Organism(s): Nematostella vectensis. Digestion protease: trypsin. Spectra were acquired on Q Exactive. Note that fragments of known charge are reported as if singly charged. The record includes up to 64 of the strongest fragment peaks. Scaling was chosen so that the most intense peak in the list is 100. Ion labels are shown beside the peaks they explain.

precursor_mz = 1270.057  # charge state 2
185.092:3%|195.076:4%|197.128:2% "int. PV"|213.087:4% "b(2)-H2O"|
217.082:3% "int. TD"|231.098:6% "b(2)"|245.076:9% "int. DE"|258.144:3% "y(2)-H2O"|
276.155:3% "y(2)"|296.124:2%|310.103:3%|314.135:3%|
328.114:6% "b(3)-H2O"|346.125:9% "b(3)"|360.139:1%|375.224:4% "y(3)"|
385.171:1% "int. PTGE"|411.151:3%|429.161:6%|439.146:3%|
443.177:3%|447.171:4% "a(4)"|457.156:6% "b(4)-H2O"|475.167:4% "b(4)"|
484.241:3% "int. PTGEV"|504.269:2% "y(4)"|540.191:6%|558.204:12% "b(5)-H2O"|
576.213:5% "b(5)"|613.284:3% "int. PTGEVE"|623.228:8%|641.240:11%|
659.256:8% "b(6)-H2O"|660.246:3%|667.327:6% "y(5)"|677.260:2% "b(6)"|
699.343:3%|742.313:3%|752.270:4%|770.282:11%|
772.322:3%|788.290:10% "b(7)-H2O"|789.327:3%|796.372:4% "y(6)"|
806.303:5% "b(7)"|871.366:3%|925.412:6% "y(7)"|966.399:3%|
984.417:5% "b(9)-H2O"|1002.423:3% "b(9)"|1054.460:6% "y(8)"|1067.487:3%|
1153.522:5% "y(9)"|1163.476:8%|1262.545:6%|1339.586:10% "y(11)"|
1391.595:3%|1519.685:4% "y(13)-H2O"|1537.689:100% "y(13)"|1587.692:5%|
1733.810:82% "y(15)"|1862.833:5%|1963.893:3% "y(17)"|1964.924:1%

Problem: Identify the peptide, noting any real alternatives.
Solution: ETDETTEPVPTGEVEEEYEVEK
Posterior probability: 99%
Could also be: none close